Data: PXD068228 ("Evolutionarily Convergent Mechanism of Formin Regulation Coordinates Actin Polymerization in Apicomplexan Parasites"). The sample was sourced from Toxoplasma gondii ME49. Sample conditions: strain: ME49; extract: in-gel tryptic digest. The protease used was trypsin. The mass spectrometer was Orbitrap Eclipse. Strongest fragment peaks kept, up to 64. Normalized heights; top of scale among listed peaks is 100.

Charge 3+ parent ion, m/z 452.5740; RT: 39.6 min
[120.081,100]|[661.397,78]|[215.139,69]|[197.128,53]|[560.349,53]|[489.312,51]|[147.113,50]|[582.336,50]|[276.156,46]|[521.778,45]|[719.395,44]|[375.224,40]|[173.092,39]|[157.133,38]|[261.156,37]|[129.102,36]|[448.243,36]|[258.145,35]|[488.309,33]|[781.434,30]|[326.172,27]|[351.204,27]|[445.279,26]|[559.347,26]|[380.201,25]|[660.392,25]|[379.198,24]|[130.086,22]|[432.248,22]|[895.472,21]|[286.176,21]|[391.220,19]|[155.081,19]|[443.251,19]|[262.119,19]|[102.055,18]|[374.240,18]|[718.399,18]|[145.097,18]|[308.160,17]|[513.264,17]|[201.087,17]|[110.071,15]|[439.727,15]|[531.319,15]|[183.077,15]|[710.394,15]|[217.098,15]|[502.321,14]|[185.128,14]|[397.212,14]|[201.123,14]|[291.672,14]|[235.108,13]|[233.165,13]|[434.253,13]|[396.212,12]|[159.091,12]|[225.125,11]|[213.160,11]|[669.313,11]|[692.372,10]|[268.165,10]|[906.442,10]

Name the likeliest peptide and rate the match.
- EAIFNAQHAIGGK: secure

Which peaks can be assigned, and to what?
  102.055 a1
  110.071 Imm-H
  120.081 Imm-F
  129.102 y1-H2O
  130.086 y1-NH3
  147.113 y1
  173.092 a2
  183.077 b2-H2O
  201.087 b2
  261.156 y3
  286.176 a3
  291.672 y6^2
  374.240 y4
  391.220 y8^2
  439.727 y9-NH3^2
  445.279 y5
  448.243 y9^2
  513.264 y10-NH3^2
  521.778 y10^2
  582.336 y6
  710.394 y7
  781.434 y8
  895.472 y9
Probably co-isolated: ELTALVEK/2 at m/z 451.76, with y2 276.156, y3 375.224, y4 488.309, y5 559.347, y6 660.392